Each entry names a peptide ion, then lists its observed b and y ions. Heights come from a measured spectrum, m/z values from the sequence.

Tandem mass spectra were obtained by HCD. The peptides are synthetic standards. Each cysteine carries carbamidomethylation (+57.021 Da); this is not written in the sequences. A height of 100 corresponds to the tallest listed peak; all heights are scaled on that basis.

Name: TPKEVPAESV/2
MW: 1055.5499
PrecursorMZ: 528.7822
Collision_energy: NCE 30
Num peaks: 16
118.086 26 y1
199.108 4 b2
205.118 100 y2
326.687 7 b6++
327.203 6 b3
334.161 3 y3
362.205 9 b7++
426.727 23 b8++
456.245 20 b4
470.243 18 b9++
502.251 16 y5
555.314 49 b5
652.366 6 b6
723.404 30 b7
852.446 50 b8
939.478 14 b9

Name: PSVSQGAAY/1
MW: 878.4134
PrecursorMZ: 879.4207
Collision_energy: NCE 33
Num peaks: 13
182.081 14 y1
185.092 100 b2
253.118 23 y2
284.160 97 b3
324.155 7 y3
371.193 97 b4
381.177 19 y4
499.251 69 b5
509.235 27 y5
556.273 30 b6
596.267 23 y6
627.310 75 b7
698.347 56 b8

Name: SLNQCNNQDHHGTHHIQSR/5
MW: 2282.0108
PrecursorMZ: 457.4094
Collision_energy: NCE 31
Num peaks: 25
175.119 12 y1
201.123 35 b2
262.151 4 y2
315.166 7 b3
320.680 100 y5++
358.185 6 y9+++
389.209 23 y6++
390.210 66 y3
403.871 44 y10+++
439.733 4 y7++
442.213 15 y11+++
443.225 19 b4
468.244 40 y8++
503.294 98 y4
522.914 17 y13+++
536.773 73 y9++
560.928 19 y14+++
603.255 15 b5
605.303 37 y10++
614.272 5 y15+++
640.353 60 y5
662.816 28 y11++
777.411 13 y6
783.867 6 y13++
935.481 18 y8

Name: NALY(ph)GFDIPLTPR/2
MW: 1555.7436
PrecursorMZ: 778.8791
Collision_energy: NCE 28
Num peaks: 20
175.119 2 y1
186.087 18 b2
272.172 17 y2
299.171 24 b3
373.219 9 y3
486.303 2 y4
542.201 13 b4
583.356 100 y5
599.223 3 b5
686.339 10 y11++
696.440 24 y6
721.858 1 y12++
746.291 3 b6
811.467 19 y7
861.318 11 b7
958.536 10 y8
974.402 6 b8
1015.557 48 y9
1258.587 45 y10
1371.671 8 y11

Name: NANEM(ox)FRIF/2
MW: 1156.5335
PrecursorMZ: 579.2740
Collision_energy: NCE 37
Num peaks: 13
166.086 35 y1
186.087 76 b2
279.170 13 y2
300.130 13 b3
429.173 5 b4
435.271 51 y3
486.734 5 y7++
582.340 100 y4
729.375 46 y5
858.418 38 y6
879.378 6 b7
972.461 54 y7
1043.498 3 y8

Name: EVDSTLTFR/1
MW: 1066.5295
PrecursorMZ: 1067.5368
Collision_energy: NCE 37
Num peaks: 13
175.119 57 y1
229.118 16 b2
322.187 19 y2
344.145 14 b3
423.235 11 y3
431.177 6 b4
532.225 5 b5
536.319 10 y4
637.367 6 y5
645.309 2 b6
724.399 100 y6
839.426 3 y7
938.494 9 y8

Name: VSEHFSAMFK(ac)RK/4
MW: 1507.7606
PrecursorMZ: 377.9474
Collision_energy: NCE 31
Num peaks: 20
147.113 5 y1
187.108 1 b2
237.163 2 y3++
303.214 11 y2
310.698 21 y4++
316.150 3 b3
376.218 24 y5++
398.546 77 y9+++
411.736 22 y6++
455.252 42 y7++
470.571 14 y11+++
473.319 49 y3
528.787 59 y8++
597.316 36 y9++
620.388 100 y4
661.837 1 y10++
751.428 38 y5
822.465 21 y6
909.497 40 y7
1056.566 16 y8

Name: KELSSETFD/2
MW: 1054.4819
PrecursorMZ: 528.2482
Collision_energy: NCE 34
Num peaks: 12
134.045 78 y1
258.145 11 b2
281.113 100 y2
337.671 1 b6++
371.229 25 b3
382.161 5 y3
388.195 7 b7++
458.261 12 b4
545.293 13 b5
674.336 41 b6
775.383 84 b7
922.452 9 b8

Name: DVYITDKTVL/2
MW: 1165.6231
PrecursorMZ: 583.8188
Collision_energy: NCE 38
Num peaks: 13
132.102 54 y1
215.103 100 b2
231.170 11 y2
332.218 1 y3
378.166 65 b3
460.313 18 y4
491.250 10 b4
575.340 10 y5
592.298 6 b5
676.388 30 y6
789.472 6 y7
936.467 13 b8
952.535 2 y8

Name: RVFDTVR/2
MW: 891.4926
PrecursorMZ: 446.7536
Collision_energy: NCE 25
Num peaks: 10
175.119 39 y1
274.187 2 y2
375.235 97 y3
403.245 3 b3
490.262 3 y4
518.272 100 b4
619.320 23 b5
637.330 12 y5
718.388 33 b6
736.399 20 y6

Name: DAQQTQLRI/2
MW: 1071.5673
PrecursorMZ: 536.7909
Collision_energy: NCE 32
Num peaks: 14
132.102 3 y1
187.071 39 b2
288.203 37 y2
315.130 22 b3
315.700 2 y5++
401.287 33 y3
443.188 7 b4
443.759 4 y7++
471.244 2 b8++
529.346 38 y4
544.236 4 b5
630.393 91 y5
758.452 100 y6
886.510 24 y7

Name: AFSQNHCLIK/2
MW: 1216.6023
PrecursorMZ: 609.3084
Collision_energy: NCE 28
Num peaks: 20
147.113 34 y1
219.113 26 b2
260.197 14 y2
306.145 6 b3
373.281 5 y3
434.203 3 b4
456.740 6 y7++
479.714 3 b8++
500.256 100 y8++
533.312 16 y4
548.246 1 b5
573.790 37 y9++
670.370 16 y5
685.305 6 b6
784.413 25 y6
845.336 8 b7
912.472 12 y7
958.420 25 b8
999.504 60 y8
1071.504 28 b9

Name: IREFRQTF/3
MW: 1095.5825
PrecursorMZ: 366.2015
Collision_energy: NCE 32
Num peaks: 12
135.600 2 b2++
166.086 75 y1
267.134 4 y2
270.192 15 b2
351.706 100 b5++
399.235 22 b3
415.735 57 b6++
466.259 17 b7++
492.257 8 y7++
546.303 17 b4
551.294 4 y4
702.405 7 b5

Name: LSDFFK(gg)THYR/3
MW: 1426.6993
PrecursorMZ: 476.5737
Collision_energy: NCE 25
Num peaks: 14
175.119 3 y1
201.123 10 b2
316.150 2 b3
338.182 6 y2
409.717 4 y5++
475.241 6 y3
477.240 3 b7++
483.251 17 y6++
556.785 25 y7++
576.289 12 y4
614.299 56 y8++
657.815 100 y9++
818.427 7 y5
965.495 4 y6